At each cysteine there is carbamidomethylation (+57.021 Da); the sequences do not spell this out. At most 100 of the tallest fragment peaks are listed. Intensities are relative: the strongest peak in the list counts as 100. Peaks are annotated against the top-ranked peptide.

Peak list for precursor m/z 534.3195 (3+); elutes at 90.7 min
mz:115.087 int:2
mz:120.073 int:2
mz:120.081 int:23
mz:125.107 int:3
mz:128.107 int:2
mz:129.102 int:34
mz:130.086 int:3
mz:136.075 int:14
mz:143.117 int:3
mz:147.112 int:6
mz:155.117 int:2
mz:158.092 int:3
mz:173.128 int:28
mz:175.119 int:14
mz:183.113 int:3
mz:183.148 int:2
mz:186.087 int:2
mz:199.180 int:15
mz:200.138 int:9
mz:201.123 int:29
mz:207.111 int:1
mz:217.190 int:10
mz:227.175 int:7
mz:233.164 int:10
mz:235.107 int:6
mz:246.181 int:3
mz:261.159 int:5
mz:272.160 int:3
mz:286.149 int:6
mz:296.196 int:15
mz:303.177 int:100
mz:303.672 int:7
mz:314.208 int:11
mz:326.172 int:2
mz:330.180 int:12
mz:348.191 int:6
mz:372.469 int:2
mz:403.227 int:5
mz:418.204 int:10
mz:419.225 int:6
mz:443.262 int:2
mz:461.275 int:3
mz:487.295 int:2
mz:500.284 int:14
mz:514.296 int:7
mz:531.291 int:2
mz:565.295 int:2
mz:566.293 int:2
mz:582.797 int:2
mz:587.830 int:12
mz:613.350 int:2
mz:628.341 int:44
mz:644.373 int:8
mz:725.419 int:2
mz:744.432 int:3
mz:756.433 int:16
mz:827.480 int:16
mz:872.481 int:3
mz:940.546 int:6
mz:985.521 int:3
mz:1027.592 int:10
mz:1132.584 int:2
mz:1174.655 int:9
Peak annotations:
175.12 → y1
303.18 → y2
418.20 → y3
531.29 → y4
628.34 → y5
756.43 → y6
827.48 → y7
940.55 → y8
1027.59 → y9
514.30 → y9^2
1174.66 → y10
587.83 → y10^2
644.37 → y11^2
744.43 → y13^2
201.12 → b2
314.21 → b3
158.09 → y1-17
286.15 → y2-17
183.11 → b2-18
296.20 → b3-18
173.13 → a2
199.18 → internal-LL-28
200.14 → internal-AK
207.11 → internal-FS-28
227.18 → internal-LL
233.16 → internal-LF-28
235.11 → internal-FS
261.16 → internal-LF
272.16 → internal-SLA
326.17 → internal-PLN[Deamidated]
330.18 → internal-LFS-18
348.19 → internal-LFS
419.23 → internal-FSLA
461.28 → internal-SLLF
120.08 → F immonium
Peptide call: LSLLFSLAKPLN[Deamidated]QR
Estimated confidence: 99%
Mods: deamidation on N12
Elemental formula: C74H125N19O20
Calculated monoisotopic mass: 1599.9348 Da
Mass error: +1.1 ppm
Intensity explained: 77%
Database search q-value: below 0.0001
Protein match: Glucosyltransferase-I (gtfB, P08987)
Organism: Streptococcus mutans
Observed mass: 1599.937 Da
Residues whose order the peaks leave open: none

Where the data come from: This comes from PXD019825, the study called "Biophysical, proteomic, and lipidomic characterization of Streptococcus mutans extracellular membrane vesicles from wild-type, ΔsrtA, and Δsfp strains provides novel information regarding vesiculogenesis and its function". Biological source: Streptococcus mutans serotype C. Experimental condition: material: cytoplasmic membrane; medium: Terleckyj defined medium; genotype: wild type. The digest was prepared with trypsin. Acquired on Q Exactive HF.